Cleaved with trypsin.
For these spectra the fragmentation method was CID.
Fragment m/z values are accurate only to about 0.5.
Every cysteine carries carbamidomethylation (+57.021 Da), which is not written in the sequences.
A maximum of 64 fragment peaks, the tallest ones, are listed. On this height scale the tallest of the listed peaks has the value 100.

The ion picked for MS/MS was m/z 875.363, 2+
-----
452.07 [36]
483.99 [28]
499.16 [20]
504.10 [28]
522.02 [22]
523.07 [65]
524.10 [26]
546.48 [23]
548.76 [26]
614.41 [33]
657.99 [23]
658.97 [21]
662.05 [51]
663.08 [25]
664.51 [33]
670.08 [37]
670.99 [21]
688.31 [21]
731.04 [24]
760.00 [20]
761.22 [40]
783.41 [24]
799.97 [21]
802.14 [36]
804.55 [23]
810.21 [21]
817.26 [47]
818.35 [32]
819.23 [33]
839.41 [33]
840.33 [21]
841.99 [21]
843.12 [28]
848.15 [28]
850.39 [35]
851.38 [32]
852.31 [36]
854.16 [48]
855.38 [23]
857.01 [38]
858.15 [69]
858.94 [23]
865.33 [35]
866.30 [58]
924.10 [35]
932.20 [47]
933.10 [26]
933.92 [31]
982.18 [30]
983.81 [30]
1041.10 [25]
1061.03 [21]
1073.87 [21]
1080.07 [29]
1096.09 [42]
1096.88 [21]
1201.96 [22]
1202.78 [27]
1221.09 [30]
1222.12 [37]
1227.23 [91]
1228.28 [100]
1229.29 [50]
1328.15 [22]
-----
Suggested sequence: GQDDLCEDFFAYNR
Est. probability: 0.99
Formula: C75H104N20O27S
Intensity explained: 19%
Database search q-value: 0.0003
Precursor neutral mass: 1748.711 Da
Peak annotations: {"452.07": "y3", "523.07": "y4", "524.10": "y4 13C", "670.08": "y5", "817.26": "y6", "866.30": "parent-18^2", "932.20": "y7", "1227.23": "b10"}